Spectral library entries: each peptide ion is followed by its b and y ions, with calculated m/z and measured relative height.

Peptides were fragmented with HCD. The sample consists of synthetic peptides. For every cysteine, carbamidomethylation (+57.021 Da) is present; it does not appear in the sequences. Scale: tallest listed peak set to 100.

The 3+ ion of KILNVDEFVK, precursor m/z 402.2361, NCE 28
147.1128	56	y1
197.1284	2	y3 2+
242.1863	13	b2
246.1812	36	y2
319.1632	2	y5 2+
355.2704	27	b3
393.2496	35	y3
469.3133	39	b4
522.2922	58	y4
529.7977	2	b9 2+
568.3817	16	b5
637.3192	100	y5
683.4086	6	b6
736.3876	9	y6
812.4512	3	b7

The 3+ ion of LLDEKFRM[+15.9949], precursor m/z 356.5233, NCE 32
166.0532	15	y1
227.1754	7	b2
299.1625	19	y4 2+
322.1544	23	y2
363.6838	26	y5 2+
421.1973	30	y6 2+
469.2228	100	y3
477.7393	12	y7 2+
597.3177	53	y4
726.3604	18	y5
841.3873	30	y6

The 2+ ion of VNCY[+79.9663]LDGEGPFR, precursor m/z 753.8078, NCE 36
175.1190	35	y1
214.1186	23	b2
322.1874	3	y2
374.1493	5	b3
419.2401	11	y3
476.2616	68	y4
605.3042	12	y5
647.2521	4	y10 2+
662.3256	100	y6
777.3526	79	y7
890.4366	62	y8
1133.4663	33	y9
1293.4969	13	y10

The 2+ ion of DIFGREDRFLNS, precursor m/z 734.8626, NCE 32
106.0499	2	y1
220.0928	6	y2
229.1183	10	b2
433.2082	1	b4
495.2436	17	b8 2+
547.2729	4	y9 2+
568.7778	5	b9 2+
589.3093	4	b5
620.8071	9	y10 2+
625.3198	9	b10 2+
636.3464	22	y5
677.3491	100	y11 2+
682.3413	25	b11 2+
718.3519	9	b6
751.3734	8	y6
833.3788	19	b7
880.4159	8	y7
989.4799	2	b8

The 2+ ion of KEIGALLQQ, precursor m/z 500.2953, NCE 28
147.0764	94	y1
258.1448	6	b2
275.1350	34	y2
363.2314	7	b7 2+
388.2191	9	y3
499.2875	40	b5
501.3031	8	y4
612.3715	100	b6
629.3617	4	y6
725.4556	84	b7
853.5142	67	b8

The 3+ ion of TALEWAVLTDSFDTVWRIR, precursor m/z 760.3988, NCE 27
173.0921	41	b2
175.1190	6	y1
286.1761	25	b3
288.2030	2	y2
415.2187	17	b4
415.7534	6	y6 2+
590.3171	26	y9 2+
601.2980	7	b5
647.8306	7	y10 2+
672.3351	5	b6
698.3544	27	y11 2+
754.8964	45	y12 2+
771.4036	2	b7
804.4307	64	y13 2+
830.4995	11	y6
839.9492	92	y14 2+
932.9888	100	y15 2+
997.5101	57	y16 2+
1054.0522	35	y17 2+
1089.5708	3	y18 2+
1179.6270	2	y9

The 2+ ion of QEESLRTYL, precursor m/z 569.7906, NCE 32
132.1019	20	y1
258.1085	12	b2
295.1652	9	y2
372.1878	1	b6 2+
387.1510	3	b3
396.2129	1	y3
422.7116	3	b7 2+
504.2433	32	b8 2+
552.3140	38	y4
665.3981	30	y5
743.3682	2	b6
752.4301	83	y6
844.4159	3	b7
881.4727	100	y7
1007.4792	2	b8
1010.5153	24	y8

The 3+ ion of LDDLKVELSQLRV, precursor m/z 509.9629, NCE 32
229.1183	31	b2
274.1874	10	y2
293.1658	3	b5 2+
301.6847	6	y5 2+
344.1452	24	b3
387.2714	28	y3
407.2213	3	b7 2+
457.2293	3	b4
515.3300	29	y4
536.3297	39	y9 2+
571.3086	17	b10 2+
585.3243	12	b5
592.8717	34	y10 2+
602.3621	76	y5
650.3852	37	y11 2+
684.3926	6	b6
705.9012	2	b12 2+
707.8986	100	y12 2+
715.4461	35	y6
813.4352	19	b7
844.4887	76	y7
926.5193	9	b8
943.5571	69	y8
1071.6521	9	y9

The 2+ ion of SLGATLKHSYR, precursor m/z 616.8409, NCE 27
175.1190	19	y1
201.1234	15	b2
258.1448	23	b3
329.1819	10	b4
425.2143	22	y3
430.2296	6	b5
452.7536	21	y7 2+
488.2722	20	y8 2+
516.7829	100	y9 2+
543.3137	6	b6
562.2732	57	y4
573.3250	22	y10 2+
690.3682	38	y5
803.4523	34	y6
904.4999	37	y7
1058.5629	8	b10